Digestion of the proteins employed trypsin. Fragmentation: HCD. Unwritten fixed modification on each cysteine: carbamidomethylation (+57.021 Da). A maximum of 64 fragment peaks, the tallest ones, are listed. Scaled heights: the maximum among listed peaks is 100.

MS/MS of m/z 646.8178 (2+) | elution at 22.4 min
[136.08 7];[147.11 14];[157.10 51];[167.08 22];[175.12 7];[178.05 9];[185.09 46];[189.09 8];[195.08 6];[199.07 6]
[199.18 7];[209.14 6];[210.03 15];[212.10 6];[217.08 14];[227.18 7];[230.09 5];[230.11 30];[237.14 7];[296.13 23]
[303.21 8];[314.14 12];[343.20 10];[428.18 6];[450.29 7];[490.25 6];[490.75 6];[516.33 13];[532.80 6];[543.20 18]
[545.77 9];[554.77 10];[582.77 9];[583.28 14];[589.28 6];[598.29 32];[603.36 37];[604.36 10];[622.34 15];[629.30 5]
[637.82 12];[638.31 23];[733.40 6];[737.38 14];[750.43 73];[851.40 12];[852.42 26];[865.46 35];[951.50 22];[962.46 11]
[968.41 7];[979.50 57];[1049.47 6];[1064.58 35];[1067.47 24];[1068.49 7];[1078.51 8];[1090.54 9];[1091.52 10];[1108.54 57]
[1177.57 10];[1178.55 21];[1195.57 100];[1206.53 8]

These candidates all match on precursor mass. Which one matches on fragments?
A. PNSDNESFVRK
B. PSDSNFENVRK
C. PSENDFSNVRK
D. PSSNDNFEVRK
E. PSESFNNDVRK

The answer is PSENDFSNVRK, option C.

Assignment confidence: secure, 99%
Assigned peaks: 147.11 is y1, 157.10 is a2, 167.08 is b2-H2O, 185.09 is b2, 189.09 is int. SE-CO, 199.07 is int. SE-H2O, 217.08 is int. SE, 296.13 is b3-H2O, 303.21 is y2, 314.14 is b3, 428.18 is b4, 490.25 is y8^2+, 516.33 is y4, 543.20 is b5, 545.77 is y9-H2O^2+, 554.77 is y9^2+, 589.28 is y10-H2O^2+, 598.29 is y10^2+, 603.36 is y5, 637.82 is precursor-H2O^2+, 638.31 is precursor-NH3^2+, 733.40 is y6-NH3, 750.43 is y6, 865.46 is y7, 962.46 is y8-NH3, 979.50 is y8, 1090.54 is y9-H2O, 1091.52 is y9-NH3, 1108.54 is y9, 1177.57 is y10-H2O, 1178.55 is y10-NH3, 1195.57 is y10